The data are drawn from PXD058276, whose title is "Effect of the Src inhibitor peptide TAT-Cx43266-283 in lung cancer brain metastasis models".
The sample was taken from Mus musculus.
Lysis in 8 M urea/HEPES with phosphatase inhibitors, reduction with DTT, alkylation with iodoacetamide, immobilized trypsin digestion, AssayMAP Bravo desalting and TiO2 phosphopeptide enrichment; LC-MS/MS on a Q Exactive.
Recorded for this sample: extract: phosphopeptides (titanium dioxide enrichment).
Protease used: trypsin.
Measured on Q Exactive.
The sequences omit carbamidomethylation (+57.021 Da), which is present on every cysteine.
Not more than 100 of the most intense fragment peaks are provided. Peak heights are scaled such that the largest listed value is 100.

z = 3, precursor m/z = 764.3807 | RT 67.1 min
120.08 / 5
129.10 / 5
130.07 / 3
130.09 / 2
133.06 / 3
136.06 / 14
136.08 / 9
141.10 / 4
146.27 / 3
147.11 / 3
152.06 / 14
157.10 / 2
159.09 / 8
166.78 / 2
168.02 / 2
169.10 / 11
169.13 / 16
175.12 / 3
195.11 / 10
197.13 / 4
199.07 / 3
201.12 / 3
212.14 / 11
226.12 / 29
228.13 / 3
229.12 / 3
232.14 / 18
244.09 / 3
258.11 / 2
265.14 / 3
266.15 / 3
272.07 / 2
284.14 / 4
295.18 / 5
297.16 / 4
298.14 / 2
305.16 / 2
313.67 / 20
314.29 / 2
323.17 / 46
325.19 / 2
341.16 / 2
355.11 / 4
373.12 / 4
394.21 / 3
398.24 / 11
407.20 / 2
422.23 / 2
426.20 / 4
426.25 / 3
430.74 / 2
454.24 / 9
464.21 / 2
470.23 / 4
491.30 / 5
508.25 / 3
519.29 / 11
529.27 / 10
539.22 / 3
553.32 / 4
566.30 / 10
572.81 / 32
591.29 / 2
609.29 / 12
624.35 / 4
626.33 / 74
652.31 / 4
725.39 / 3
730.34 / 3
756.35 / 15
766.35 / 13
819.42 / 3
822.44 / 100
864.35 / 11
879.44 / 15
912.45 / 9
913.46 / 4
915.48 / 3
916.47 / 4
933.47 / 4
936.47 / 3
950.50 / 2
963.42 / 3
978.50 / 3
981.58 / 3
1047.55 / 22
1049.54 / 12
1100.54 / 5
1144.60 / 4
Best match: LNS[Phospho]EPWGLVAPPQPVPPAEGR
Match confidence: 0.99
Other possibilities: -
PTMs: phosphorylation on S3
Elemental formula: C101H156N27O32P
Calculated monoisotopic mass: 2290.1147 Da
Cleavages seen: 10 of 20
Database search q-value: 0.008
Observed mass: 2290.120 Da
Explained peaks: 175.12 = y_1 | 232.14 = y_2 | 529.27 = y_5 | 265.14 = y_5(2+) | 626.33 = y_6 | 313.67 = y_6(2+) | 725.39 = y_7 | 822.44 = y_8 | 950.50 = y_9 | 1047.55 = y_10 | 1144.60 = y_11 | 572.81 = y_11(2+) | 228.13 = b_2 | 609.29 = y_6-17 | 933.47 = y_9-17 | 297.16 = b_3-98 | 426.20 = b_4-98 | 766.35 = b_7-98 | 879.44 = b_8-98 | 978.50 = b_9-98 | 1049.54 = b_10-98 | 141.10 = int. AP-28 | 169.10 = int. AP | 169.13 = int. PV-28 | 195.11 = int. PP | 197.13 = int. PV | 226.12 = int. PQ | 258.11 = int. AEG | 266.15 = int. APP | 284.14 = int. PW | 298.14 = int. PAE | 323.17 = int. PPQ | 325.19 = int. QPV | 394.21 = int. APPQ | 454.24 = int. PWGL | 519.29 = int. PPQPV | 624.35 = int. PWGLVA | 159.09 = imm. W